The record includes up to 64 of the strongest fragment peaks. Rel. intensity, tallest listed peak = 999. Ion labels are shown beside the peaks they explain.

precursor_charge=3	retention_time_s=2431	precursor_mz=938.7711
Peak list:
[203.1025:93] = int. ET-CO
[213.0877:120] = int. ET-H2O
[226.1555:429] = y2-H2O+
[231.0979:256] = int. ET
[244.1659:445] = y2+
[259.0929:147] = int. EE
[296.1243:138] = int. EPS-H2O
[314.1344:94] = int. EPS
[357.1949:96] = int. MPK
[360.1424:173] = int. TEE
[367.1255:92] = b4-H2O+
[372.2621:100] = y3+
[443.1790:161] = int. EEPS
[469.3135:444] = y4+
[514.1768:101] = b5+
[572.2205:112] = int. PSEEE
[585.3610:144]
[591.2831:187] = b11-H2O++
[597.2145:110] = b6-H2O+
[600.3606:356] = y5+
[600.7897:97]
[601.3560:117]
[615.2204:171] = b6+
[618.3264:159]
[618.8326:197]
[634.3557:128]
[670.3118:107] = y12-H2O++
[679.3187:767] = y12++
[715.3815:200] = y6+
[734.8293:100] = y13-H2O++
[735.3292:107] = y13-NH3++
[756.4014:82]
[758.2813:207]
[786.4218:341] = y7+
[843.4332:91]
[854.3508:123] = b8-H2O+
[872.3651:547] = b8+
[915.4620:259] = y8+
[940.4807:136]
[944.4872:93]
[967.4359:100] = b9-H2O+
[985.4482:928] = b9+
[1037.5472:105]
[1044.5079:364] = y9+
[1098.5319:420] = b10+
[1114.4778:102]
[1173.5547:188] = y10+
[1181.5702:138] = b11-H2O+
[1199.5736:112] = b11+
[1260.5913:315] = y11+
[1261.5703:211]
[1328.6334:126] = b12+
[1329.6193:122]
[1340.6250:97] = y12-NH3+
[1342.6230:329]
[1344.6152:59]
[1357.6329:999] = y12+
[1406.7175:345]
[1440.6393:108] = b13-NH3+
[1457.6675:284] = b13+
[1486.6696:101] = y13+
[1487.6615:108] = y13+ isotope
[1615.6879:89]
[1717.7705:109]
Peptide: (-17.03)-QADSETKEIITEEPSEEEADMPKPK (very high, 99%)
PTMs: cyclisation to pyroglutamate on the N-terminus; Chemical formula: C118H188N28O49S; Matched intensity: 79%; Protein's organism: Mus musculus; Precursor neutral mass: 2813.291 Da; Order taken from the database: Q1-E5, K7-E8, P24-K25

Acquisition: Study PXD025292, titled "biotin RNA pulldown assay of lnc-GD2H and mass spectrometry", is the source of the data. The sample material stems from Mus musculus. The sample: strain: C2C12; material: myoblast cell protein extract; treatment: biotinylated lnc-GD2H RNA pulldown; extract: streptavidin RNA pulldown, excised gel band. The protein sample was treated with trypsin for digestion. Measurements were performed with Q Exactive as the instrument.